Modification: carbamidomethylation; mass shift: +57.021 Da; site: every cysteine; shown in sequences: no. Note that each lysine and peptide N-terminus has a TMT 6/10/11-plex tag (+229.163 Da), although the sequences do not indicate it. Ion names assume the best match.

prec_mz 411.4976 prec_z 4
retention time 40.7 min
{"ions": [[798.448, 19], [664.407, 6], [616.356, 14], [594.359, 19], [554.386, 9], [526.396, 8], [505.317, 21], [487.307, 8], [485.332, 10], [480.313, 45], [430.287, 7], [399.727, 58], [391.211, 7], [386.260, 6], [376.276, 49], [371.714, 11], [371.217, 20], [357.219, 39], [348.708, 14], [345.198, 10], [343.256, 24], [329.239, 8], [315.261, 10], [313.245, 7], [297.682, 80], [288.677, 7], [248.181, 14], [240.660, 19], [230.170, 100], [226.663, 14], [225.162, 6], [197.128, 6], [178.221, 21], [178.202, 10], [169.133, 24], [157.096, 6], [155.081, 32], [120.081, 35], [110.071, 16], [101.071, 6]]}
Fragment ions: 230.170 cleaved tag; 297.682 b3^2; 399.727 b5^2; 376.276 y1; 480.313 b2; 120.081 imm(F); 343.256 b1; 505.317 y2; 371.217 b4^2; 798.448 b5; 240.660 b2^2; 594.359 b3; 110.071 imm(H); 616.356 y3-17; 315.261 a1; 487.307 y2-18; 288.677 b3-18^2; 391.211 b5-17^2; 101.071 imm(Q); 157.096 int GV
Peptide: IHNFGVIQEK (0.99)
PTMs: only the fixed ones
Precursor error: +0.3 ppm
Bond coverage: 7 of 9
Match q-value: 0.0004
Order not fixed by the main ion series: V6-Q8

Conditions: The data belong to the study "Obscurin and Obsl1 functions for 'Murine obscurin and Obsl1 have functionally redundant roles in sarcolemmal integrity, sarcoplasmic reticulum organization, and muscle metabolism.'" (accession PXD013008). Species of origin: Mus musculus. Enzymatic digestion was performed using trypsin. Which instrument and fragmentation? LTQ Orbitrap Elite and HCD.